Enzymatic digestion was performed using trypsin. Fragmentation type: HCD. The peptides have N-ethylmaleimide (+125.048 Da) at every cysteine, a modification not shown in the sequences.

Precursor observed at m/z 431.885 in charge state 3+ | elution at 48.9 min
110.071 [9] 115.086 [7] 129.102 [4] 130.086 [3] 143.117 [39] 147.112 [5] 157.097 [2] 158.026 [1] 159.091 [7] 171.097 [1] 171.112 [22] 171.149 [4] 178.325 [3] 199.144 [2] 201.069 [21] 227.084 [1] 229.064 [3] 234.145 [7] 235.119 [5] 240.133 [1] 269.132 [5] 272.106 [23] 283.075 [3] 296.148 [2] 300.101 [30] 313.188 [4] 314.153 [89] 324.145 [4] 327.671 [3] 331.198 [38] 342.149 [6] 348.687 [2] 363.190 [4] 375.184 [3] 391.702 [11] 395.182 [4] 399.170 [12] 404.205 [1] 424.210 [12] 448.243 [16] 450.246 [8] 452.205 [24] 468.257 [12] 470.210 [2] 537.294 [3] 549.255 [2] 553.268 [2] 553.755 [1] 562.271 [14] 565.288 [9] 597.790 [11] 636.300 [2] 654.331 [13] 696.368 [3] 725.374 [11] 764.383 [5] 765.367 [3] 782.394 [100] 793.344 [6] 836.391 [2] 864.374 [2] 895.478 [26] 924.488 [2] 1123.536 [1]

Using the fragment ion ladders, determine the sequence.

The precursor at m/z 431.885, charge 3+, has a neutral mass of 1292.633 Da.

From a start of water plus a proton (19.018), the y ions read from the C-terminal end:
y1 147.112: +128.094 = K
y2 234.145: +87.033 = S
y3 331.198: +97.053 = P
y4 468.257: +137.059 = H
y5 654.331: +186.074 = W
y6 725.374: +71.043 = A
y7 782.394: +57.020 = G
y8 895.478: +113.084 = L/I
y9 1123.536: +228.058 = C(+125.05)
Mass difference, last y ion to MH+: 170.10 = maybe A + V, or G + L/I; order not shown

We read the b series from the N-terminus, starting from a proton (1.007):
b2 171.112: +170.105 = maybe A + V, or G + L/I; order not shown
b3 399.170: +228.058 = C(+125.05)

Reading, N- to C-terminus: [gap 170.105]CLGAWHPSK (unresolved stretches are given as masses). Read L as L or I.

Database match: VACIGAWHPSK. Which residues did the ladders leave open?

- VA: calculated 170.106, observed 170.105
Calculated mass 1292.634 Da; observed 1292.633 Da.

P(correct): 99%
Explained peaks: 147.112: y1 | 234.145: y2 | 331.198: y3 | 468.257: y4 | 654.331: y5 | 327.671: y5^2 | 725.374: y6 | 363.190: y6^2 | 782.394: y7 | 391.702: y7^2 | 895.478: y8 | 448.243: y8^2 | 1123.536: y9 | 562.271: y9^2 | 375.184: y9^3 | 597.790: y10^2 | 171.112: b2 | 399.170: b3 | 129.102: y1-H2O | 130.086: y1-NH3 | 313.188: y3-H2O | 157.097: y3-H2O^2 | 450.246: y4-H2O | 764.383: y7-H2O | 765.367: y7-NH3 | 553.268: y9-H2O^2 | 553.755: y9-NH3^2 | 143.117: a2 | 235.119: int. HP | 272.106: int. AC-CO | 296.148: int. WH-CO | 300.101: int. AC | 314.153: int. CI-CO | 324.145: int. WH | 342.149: int. CI | 395.182: int. AWH | 452.205: int. GAWH | 470.210: int. ACIG | 110.071: Imm-H | 159.091: Imm-W